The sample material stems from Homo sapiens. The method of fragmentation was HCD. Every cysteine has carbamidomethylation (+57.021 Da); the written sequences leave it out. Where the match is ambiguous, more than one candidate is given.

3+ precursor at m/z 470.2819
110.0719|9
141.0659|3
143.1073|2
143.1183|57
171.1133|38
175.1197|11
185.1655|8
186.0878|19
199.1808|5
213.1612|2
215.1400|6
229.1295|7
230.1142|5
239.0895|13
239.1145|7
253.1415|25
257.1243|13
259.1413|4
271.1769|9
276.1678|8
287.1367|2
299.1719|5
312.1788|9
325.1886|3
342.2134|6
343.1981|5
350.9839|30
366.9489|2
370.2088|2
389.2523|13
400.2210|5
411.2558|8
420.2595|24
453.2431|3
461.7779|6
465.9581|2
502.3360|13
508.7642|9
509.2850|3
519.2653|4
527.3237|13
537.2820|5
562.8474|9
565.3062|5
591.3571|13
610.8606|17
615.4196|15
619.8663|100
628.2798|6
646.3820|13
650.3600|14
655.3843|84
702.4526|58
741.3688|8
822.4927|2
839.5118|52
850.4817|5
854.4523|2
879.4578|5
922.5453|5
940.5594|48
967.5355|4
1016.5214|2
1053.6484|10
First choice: VAGGALTHSLLLTR
Confidence: very high
Mods: none | Elemental formula: C62H109N19O18 | Calculated monoisotopic mass: 1407.8198 Da | Mass error: +2.9 ppm | Protein's organism: Homo sapiens
Matched peaks:
  175.1197 y1
  276.1678 y2
  389.2523 y3
  502.3360 y4
  615.4196 y5
  702.4526 y6
  839.5118 y7
  420.2595 y7(2+)
  940.5594 y8
  1053.6484 y9
  527.3237 y9(2+)
  562.8474 y10(2+)
  591.3571 y11(2+)
  619.8663 y12(2+)
  655.3843 y13(2+)
  171.1133 b2
  259.1413 y2-NH3
  822.4927 y7-NH3
  411.2558 y7-H2O(2+)
  922.5453 y8-H2O
  461.7779 y8-H2O(2+)
  610.8606 y12-H2O(2+)
  646.3820 y13-H2O(2+)
  143.1183 a2
  186.0878 internal AGG
  215.1400 internal LT
  239.1145 internal TH
  257.1243 internal AGGA
  299.1719 internal GGAL
  343.1981 internal GALT
  110.0719 imm. H